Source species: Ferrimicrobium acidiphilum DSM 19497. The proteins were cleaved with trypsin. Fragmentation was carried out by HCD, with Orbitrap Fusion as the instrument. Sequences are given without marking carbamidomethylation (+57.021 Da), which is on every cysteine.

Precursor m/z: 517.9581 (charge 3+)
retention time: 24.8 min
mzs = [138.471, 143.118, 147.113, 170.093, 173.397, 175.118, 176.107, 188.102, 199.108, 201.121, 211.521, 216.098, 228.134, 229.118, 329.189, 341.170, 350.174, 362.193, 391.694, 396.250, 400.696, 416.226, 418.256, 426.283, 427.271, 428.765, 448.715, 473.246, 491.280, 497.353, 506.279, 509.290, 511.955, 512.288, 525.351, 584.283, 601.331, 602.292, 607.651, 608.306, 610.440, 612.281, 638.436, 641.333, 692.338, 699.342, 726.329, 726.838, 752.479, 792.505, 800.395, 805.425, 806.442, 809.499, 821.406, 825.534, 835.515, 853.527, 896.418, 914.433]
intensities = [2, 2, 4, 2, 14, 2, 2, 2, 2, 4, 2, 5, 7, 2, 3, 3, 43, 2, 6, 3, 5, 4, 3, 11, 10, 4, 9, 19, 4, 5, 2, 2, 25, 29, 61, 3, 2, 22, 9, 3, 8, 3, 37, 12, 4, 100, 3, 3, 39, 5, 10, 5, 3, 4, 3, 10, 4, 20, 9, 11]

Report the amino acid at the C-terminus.
Arginine, R.

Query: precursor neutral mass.
The m/z less the proton mass (1.00728), all multiplied by 3, is 1550.852 Da.

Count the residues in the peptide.
A total of 15 residues.

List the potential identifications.
RVGLVINTPEGSGPR
Confidence: firm
Also possible: nothing close

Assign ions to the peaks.
175.118 -> y1 | 188.102 -> int NT-CO | 199.108 -> int TP | 216.098 -> int NT | 228.134 -> int IN | 341.170 -> y7-H2O^2 | 350.174 -> y7^2 | 391.694 -> y8-H2O^2 | 400.696 -> y8^2 | 416.226 -> y4 | 426.283 -> b4 | 427.271 -> b8^2 | 448.715 -> y9-H2O^2 | 473.246 -> y5 | 497.353 -> a5 | 511.955 -> p-H2O^3 | 512.288 -> p-NH3^3 | 525.351 -> b5 | 584.283 -> y6-H2O | 602.292 -> y6 | 610.440 -> a6 | 638.436 -> b6 | 699.342 -> y7 | 752.479 -> b7 | 800.395 -> y8 | 825.534 -> a8 | 835.515 -> b8-H2O | 853.527 -> b8 | 896.418 -> y9-H2O | 914.433 -> y9

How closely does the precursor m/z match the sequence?
We calculate m/z 517.9582, so the error is -0.3 ppm.